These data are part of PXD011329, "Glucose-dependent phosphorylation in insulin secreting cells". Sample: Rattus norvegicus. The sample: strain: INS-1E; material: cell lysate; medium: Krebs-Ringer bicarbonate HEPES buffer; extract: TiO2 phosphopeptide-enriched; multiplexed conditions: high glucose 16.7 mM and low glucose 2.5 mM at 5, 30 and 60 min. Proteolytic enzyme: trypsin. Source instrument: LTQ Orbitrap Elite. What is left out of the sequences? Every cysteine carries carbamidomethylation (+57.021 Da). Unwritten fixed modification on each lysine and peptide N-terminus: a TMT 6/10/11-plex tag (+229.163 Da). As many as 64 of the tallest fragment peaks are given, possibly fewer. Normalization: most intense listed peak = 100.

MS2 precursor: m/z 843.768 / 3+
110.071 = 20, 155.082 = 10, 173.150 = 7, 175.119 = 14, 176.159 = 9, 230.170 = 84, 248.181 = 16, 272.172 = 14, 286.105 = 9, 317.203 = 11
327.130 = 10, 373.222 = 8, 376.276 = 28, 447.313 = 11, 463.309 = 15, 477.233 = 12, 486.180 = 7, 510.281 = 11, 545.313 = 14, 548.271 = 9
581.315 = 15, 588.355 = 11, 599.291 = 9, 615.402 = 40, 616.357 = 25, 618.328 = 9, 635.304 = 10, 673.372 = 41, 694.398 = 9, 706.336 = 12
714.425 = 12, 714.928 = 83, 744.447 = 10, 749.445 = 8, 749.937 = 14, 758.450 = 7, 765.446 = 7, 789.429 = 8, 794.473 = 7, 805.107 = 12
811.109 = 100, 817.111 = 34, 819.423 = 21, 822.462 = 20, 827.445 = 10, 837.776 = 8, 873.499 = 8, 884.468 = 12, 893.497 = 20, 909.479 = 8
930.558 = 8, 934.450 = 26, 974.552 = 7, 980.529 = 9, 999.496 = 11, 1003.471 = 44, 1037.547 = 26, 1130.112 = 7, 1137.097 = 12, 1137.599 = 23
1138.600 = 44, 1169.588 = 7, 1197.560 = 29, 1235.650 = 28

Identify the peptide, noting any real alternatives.
SCASALDS[+79.9663]PKTEEPAAK
Assignment confidence: 99%

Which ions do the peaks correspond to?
{"376.276": "y1", "447.313": "y2", "615.402": "y4", "744.447": "y5", "714.928": "y9++", "317.203": "b1", "477.233": "b2", "548.271": "b3", "635.304": "b4", "706.336": "b5", "819.423": "b6", "934.450": "b7", "749.445": "y10-H3PO4++", "789.429": "y10-H2O++", "1003.471": "b8-H3PO4", "811.109": "precursor-H3PO4+++", "588.355": "int(KTE)", "230.170": "intact tag"}

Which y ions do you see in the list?
y1, y2, y4, y5 and y9.

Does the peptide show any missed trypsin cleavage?
The sequence shows 1: after K10.

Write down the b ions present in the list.
b1, b2, b3, b4, b5, b6 and b7.